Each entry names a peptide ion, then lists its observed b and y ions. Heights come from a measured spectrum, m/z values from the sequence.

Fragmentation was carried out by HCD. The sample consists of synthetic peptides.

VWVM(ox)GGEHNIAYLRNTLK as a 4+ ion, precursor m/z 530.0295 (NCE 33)
147.113, 325 [y1]
260.197, 91 [y2]
286.155, 617 [b2]
448.258, 21 [y11+++]
489.790, 32 [y8++]
510.279, 28 [y13+++]
529.286, 193 [y14+++]
546.332, 35 [y9++]
578.298, 440 [y15+++]
603.354, 122 [y10++]
611.321, 262 [y16+++]
631.389, 97 [y5]
671.883, 228 [y11++]
673.347, 34 [y17+++]
736.404, 32 [y12++]
744.473, 93 [y6]
764.915, 126 [y13++]
793.426, 1000 [y14++]
866.944, 499 [y15++]
907.536, 230 [y7]
916.478, 93 [y16++]
978.573, 386 [y8]
1091.657, 87 [y9]
1205.700, 98 [y10]

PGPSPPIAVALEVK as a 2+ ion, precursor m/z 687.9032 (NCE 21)
147.113, 164 [y1]
155.081, 84 [b2]
246.181, 229 [y2]
339.166, 595 [b4]
436.219, 97 [b5]
518.824, 496 [y10++]
559.345, 111 [y5]
610.866, 1000 [y12++]
639.377, 256 [y13++]
646.356, 65 [b7]
816.461, 121 [b9]
939.587, 87 [y9]
1036.640, 639 [y10]
1129.625, 137 [b12]
1277.746, 67 [y13]

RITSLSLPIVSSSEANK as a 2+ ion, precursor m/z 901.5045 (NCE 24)
147.113, 278 [y1]
261.156, 340 [y2]
332.193, 362 [y3]
461.235, 86 [y4]
540.842, 144 [b10++]
548.267, 130 [y5]
571.356, 96 [b5]
635.299, 142 [y6]
722.332, 516 [y7]
771.472, 1000 [b7]
981.609, 326 [b9]
1031.537, 564 [y10]
1080.678, 593 [b10]
1144.621, 90 [y11]
1167.710, 165 [b11]
1341.774, 117 [b13]
1470.816, 363 [b14]
1541.853, 252 [b15]
1655.896, 105 [b16]

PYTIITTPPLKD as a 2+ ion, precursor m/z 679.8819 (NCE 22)
134.045, 9 [y1]
261.123, 695 [b2]
262.140, 391 [y2]
362.171, 509 [b3]
375.224, 25 [y3]
442.758, 6 [y8++]
472.277, 70 [y4]
475.255, 468 [b4]
549.824, 21 [y10++]
569.329, 1000 [y5]
588.339, 456 [b5]
613.363, 97 [b11++]
631.356, 38 [y11++]
670.377, 367 [y6]
689.387, 209 [b6]
771.425, 612 [y7]
790.435, 265 [b7]
884.509, 560 [y8]
887.487, 18 [b8]
997.593, 228 [y9]
1097.624, 184 [b10]
1098.641, 654 [y10]
1261.704, 74 [y11]

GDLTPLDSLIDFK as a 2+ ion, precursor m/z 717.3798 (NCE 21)
147.113, 16 [y1]
173.056, 9 [b2]
286.140, 245 [b3]
294.181, 55 [y2]
387.187, 862 [b4]
409.208, 66 [y3]
475.763, 1 [y8++]
484.240, 9 [b5]
522.292, 23 [y4]
524.290, 422 [y9++]
574.814, 204 [y10++]
597.324, 19 [b6]
631.356, 20 [y11++]
635.376, 9 [y5]
688.869, 2 [y12++]
712.351, 12 [b7]
722.408, 27 [y6]
799.383, 4 [b8]
837.435, 38 [y7]
912.467, 9 [b9]
950.519, 20 [y8]
1025.551, 18 [b10]
1047.572, 1000 [y9]
1140.578, 11 [b11]
1148.620, 73 [y10]
1261.704, 4 [y11]
1287.647, 5 [b12]

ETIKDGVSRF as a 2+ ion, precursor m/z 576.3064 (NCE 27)
166.086, 1000 [y1]
231.098, 136 [b2]
404.719, 207 [y7++]
461.261, 207 [y8++]
493.767, 322 [b9++]
565.309, 409 [y5]
587.304, 176 [b5]
680.336, 663 [y6]
808.431, 490 [y7]
921.515, 150 [y8]